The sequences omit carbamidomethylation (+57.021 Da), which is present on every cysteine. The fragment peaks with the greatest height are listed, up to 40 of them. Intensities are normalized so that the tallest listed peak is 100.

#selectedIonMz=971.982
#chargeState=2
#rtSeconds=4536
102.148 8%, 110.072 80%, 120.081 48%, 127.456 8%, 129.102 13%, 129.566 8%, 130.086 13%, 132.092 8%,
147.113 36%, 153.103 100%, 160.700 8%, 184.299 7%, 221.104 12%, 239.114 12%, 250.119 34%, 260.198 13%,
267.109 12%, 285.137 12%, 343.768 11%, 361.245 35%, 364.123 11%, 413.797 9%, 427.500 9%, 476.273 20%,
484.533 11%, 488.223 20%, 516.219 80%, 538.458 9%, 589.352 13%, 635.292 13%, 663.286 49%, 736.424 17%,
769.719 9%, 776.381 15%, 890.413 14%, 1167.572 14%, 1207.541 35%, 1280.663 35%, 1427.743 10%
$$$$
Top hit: LNEHFLNTTDFLDTIK, carrying a sodium ion in place of a proton (+21.982 Da) at an undetermined site
Confidence: probable
Organism: Homo sapiens
Ion assignments:
Imm-H	110.072
Imm-F	120.081
y1-H2O	129.102
y1-NH3	130.086
y1	147.113
y2	260.198
internal-HF	285.137
y3	361.245
y4	476.273
a4	488.223
b4	516.219
y5	589.352
a5	635.292
b5	663.286
y6	736.424
b6	776.381
b7	890.413
y10	1167.572
b10	1207.541
y11	1280.663
y12	1427.743

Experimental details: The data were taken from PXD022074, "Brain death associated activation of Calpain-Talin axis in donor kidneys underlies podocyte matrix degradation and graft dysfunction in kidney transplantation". The analysed material came from Homo sapiens. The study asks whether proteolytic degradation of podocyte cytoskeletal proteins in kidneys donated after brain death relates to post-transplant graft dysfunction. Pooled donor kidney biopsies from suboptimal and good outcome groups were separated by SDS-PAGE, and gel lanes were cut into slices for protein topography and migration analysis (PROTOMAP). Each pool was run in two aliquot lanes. Sample conditions: run type: fraction series; material: kidney cortex biopsy, pooled; fraction: gel slice 14. Digested with trypsin. The experiment used Q Exactive HF as its mass spectrometer.